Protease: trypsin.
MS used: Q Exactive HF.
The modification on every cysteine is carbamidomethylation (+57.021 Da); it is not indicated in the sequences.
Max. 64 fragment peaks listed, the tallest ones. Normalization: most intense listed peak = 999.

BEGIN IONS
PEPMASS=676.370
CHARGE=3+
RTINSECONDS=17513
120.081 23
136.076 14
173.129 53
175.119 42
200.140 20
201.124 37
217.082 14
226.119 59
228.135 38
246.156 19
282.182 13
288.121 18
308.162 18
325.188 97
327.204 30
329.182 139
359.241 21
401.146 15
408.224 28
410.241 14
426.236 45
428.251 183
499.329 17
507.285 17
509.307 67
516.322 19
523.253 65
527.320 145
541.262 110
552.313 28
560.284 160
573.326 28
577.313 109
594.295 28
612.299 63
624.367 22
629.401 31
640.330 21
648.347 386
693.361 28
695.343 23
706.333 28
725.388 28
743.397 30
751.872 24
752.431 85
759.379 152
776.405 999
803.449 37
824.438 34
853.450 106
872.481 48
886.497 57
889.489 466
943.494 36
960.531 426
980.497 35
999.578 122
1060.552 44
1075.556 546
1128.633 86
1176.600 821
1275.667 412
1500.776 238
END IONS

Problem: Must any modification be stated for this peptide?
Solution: Yes, it has dioxidation on W15.

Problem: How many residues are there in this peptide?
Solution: The peptide is 18 residues long.

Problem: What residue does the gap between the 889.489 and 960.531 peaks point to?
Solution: Gap of 71.042 observed, consistent with residue mass 71.037 for alanine (A).

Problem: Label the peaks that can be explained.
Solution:
y6	776.405
y10	1176.600
y9	1075.556
y7	889.489
y8	960.531
y11	1275.667
y5	648.347
y13	1500.776
b4	428.251
y4-NH3	560.284
y6-NH3	759.379
b5	527.320
b3	329.182
internal PQVTD	541.262
y4	577.313
internal VPQ	325.188
b7	752.431
b5-H2O	509.307
internal PQVTDA	612.299
internal PQ	226.119
a2	173.129
internal PQVT	426.236
y1	175.119
internal VQ	228.135
b2	201.124
y8-NH3	943.494
internal VQV	327.204
y12-H2O^2	693.361
b6	624.367
y3	359.241
internal VQ-CO	200.140
y2	246.156
internal TDA	288.121
b4-H2O	410.241
internal TD	217.082

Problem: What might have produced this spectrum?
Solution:
1. TVQVVPQVTDAIQAW(+31.99)IAR - probable

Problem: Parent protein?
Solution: CTP synthase (BN1205_105030, B6KVB6, Toxoplasma gondii), residues 166 to 183.

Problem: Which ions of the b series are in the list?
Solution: b2, b3, b4, b5, b6 and b7.